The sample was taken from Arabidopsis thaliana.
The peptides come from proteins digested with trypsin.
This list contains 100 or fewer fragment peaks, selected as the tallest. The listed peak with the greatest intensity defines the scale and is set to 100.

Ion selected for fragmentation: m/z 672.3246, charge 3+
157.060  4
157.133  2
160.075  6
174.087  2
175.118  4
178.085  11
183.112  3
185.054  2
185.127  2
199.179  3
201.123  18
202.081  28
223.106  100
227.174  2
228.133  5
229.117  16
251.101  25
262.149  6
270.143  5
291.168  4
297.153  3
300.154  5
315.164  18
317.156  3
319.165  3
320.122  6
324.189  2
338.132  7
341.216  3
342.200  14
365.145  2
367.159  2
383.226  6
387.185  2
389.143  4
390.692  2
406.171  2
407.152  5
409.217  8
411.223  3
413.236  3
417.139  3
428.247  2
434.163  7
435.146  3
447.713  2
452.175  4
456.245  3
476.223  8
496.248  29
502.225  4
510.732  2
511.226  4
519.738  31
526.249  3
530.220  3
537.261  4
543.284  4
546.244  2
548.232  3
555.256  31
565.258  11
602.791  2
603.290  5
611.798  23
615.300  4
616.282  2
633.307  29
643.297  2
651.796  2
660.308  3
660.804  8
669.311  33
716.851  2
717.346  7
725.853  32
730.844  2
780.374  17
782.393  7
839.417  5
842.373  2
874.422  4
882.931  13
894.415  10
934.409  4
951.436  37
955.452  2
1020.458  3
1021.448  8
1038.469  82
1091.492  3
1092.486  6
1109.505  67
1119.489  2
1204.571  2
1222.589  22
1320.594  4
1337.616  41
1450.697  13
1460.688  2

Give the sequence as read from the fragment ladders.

Precursor record: m/z 672.3246 | charge 3+ | neutral mass 2013.952 Da.

The y ions, taken from the C-terminus, build up from water plus a proton (19.018):
y1 175.118: +156.100 = R
y2 262.149: +87.031 = S
y3 409.217: +147.068 = F
y4 496.248: +87.031 = S
y5 633.307: +137.059 = H
y6 780.374: +147.067 = F
y7 894.415: +114.041 = N
y8 951.436: +57.021 = G
y9 1038.469: +87.033 = S
y10 1109.505: +71.036 = A
y11 1222.589: +113.084 = L/I
y12 1337.616: +115.027 = D
y13 1450.697: +113.081 = L/I
Step from the final y ion to the whole peptide (MH+): 564.26 = a stretch that the mass alone does not identify

b ions: N-terminus first, starting mass one proton (1.007):
b2 251.101: +250.094 = perhaps C + F, or S + Y (order unknown)
b3 338.132: +87.031 = S
b4 452.175: +114.043 = N
b5 565.258: +113.083 = L/I

Reading, N- to C-terminus: (250.094 Da)SNLLDLASGNFHSFSR (unresolved stretches are given as masses). Leu and Ile weigh the same, so both are written L.

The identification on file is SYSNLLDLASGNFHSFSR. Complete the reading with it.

SY accounts for the 250.094 gap (calc. 250.095).
The peptide's calculated mass is 2013.954 Da.

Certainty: 0.99
Fragment matches: 223.106 a2+, 1038.469 y9+, 1109.505 y10+, 1337.616 y12+, 951.436 y8+, 669.311 y12++, 725.853 y13++, 519.738 y9++, 555.256 y10++, 633.307 y5+, 496.248 y4+, 202.081 SN internal, 251.101 b2+, 611.798 y11++, 1222.589 y11+, 201.123 LD-CO internal, 315.164 SNL internal, 780.374 y6+, 229.117 LD internal, 342.200 LLD internal, 882.931 y16++, 1450.697 y13+, 565.258 b5+, 894.415 y7+, 409.217 y3+, 476.223 y8++, 660.804 y12-NH3++, 1021.448 y9-NH3+, 434.163 b4-H2O+, 338.132 b3+, 782.393 y14++, 717.346 y13-NH3++, 320.122 b3-H2O+, 1092.486 y10-NH3+, 262.149 y2+, 300.154 DLA internal, 603.290 y11-NH3++, 228.133 NL internal, 839.417 y15++, 175.118 y1+, 874.422 y16-NH3++, 1320.594 y12-NH3+, 511.226 y9-NH3++, 537.261 a5+, 452.175 b4+, 934.409 y8-NH3+, 615.300 y5-H2O+, 548.232 b5-NH3+, 297.153 SNL-H2O internal, 317.156 y5++, 199.179 LL-CO internal, 1020.458 y9-H2O+, 435.146 b4-NH3+, 660.308 y12-H2O++, 1091.492 y10-H2O+, 456.245 NLLD internal, 341.216 NLL internal, 413.236 LDLA internal, 174.087 SN-CO internal, 1204.571 y11-H2O+, 227.174 LL internal, 447.713 y7++, 616.282 y5-NH3+, 390.692 y6++, 955.452 y17-H2O++, 428.247 SNLL internal, 716.851 y13-H2O++, 510.732 y9-H2O++, 365.145 YSN internal, 406.171 SGNF internal, 387.185 DLAS internal, 602.791 y11-H2O++, 185.127 LA internal, 157.133 LA-CO internal